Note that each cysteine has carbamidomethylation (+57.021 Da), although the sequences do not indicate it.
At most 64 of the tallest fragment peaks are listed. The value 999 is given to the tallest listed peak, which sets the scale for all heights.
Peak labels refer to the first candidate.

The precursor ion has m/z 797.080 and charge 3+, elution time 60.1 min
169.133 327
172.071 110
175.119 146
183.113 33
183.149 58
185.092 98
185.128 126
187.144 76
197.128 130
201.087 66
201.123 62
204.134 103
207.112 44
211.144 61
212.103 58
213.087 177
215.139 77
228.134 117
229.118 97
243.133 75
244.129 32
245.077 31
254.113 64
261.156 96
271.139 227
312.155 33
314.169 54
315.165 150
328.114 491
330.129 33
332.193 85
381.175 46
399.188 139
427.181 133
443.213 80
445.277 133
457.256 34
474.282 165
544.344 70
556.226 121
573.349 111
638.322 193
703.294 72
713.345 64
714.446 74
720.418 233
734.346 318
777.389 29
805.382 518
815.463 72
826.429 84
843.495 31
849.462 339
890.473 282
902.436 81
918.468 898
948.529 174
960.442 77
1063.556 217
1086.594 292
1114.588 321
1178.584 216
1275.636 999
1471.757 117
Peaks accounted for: y1 +R 175.119 | y3 +WL 474.282 | y4 +V 573.349 | y5 +F 720.418 | y6 +E 849.462 | y7 +V 948.529 | y8 +D 1063.556 | y9 +D 1178.584 | y10 +P 1275.636 | y10²⁺ 638.322 | y12 +PV 1471.757 | b6 734.346 | b7 +A 805.382 | b8 +I 918.468 | b10 +PV 1114.588 | y3-NH3 457.256 | a2 207.112 | a7 777.389 | a8 890.473 | a10 1086.594 | int. PV-CO 169.133 | int. IP-CO 183.149 | int. PD-CO 185.092 | int. AI 185.128 | int. PV 197.128 | int. VE-CO 201.123 | int. IP 211.144 | int. PD 213.087 | int. VE 229.118 | int. VPD 312.155 | int. PDD 328.114 | int. DDV 330.129 | int. VPDD 427.181 | int. PDDVE 556.226 | int. PDDVEF 703.294
Putative peptide: SFLRDDAIPVPDDVEFVWLR (confidence 0.98)
Elemental formula: C111H165N27O32
Calculated mass: 2388.2114 Da
Intensity explained: 76%
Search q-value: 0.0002
Residues the ladder does not order: S1-D6, P9-V10, W18-L19

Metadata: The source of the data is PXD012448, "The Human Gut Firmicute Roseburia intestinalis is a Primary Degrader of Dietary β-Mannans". This one is from Roseburia intestinalis L1-82. Digestion of the proteins employed trypsin. Acquisition: HCD on Q Exactive.